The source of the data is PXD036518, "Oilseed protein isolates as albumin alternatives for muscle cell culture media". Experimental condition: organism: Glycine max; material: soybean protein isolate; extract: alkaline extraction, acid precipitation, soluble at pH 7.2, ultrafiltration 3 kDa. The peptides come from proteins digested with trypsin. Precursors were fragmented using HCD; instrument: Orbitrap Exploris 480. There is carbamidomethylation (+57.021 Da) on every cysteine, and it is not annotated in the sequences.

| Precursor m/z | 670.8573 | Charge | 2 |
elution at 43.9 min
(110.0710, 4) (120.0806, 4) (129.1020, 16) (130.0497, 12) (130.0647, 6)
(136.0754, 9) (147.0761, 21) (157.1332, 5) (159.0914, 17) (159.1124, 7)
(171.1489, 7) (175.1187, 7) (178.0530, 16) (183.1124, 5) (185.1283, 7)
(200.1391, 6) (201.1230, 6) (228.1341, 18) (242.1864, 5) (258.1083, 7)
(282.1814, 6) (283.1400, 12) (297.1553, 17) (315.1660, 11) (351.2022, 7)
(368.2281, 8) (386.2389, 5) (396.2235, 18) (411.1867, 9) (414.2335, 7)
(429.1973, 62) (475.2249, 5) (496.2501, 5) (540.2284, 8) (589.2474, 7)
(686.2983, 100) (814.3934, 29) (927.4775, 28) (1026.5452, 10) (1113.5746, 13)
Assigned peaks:
m/z 147.0761: y1 +Q
m/z 589.2474: y5
m/z 686.2983: y6 +P
m/z 814.3934: y7 +K
m/z 927.4775: y8 +I
m/z 1026.5452: y9 +V
m/z 1113.5746: y10 +S
m/z 228.1341: b3 +GGL
m/z 315.1660: b4 +S
m/z 414.2335: b5 +V
m/z 130.0497: y1-NH3
m/z 258.1083: y2-H2O
m/z 297.1553: b4-H2O
m/z 396.2235: b5-H2O
m/z 200.1391: a3
m/z 386.2389: a5
m/z 183.1124: LS-H2O internal
m/z 201.1230: LS internal
m/z 242.1864: IK internal
m/z 411.1867: PPTD internal
m/z 540.2284: PPTDE internal
Top candidate: GGLSVIKPPTDEQ
Confidence in the match: 0.99
Calculated monoisotopic mass: 1339.6983 Da
Precursor error: +1.3 ppm
Matched intensity: 62%
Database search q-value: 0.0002
Protein: Glycinin G1 (GY1, P04776)
Species: Glycine max
Cleavage: one end was not made by the enzyme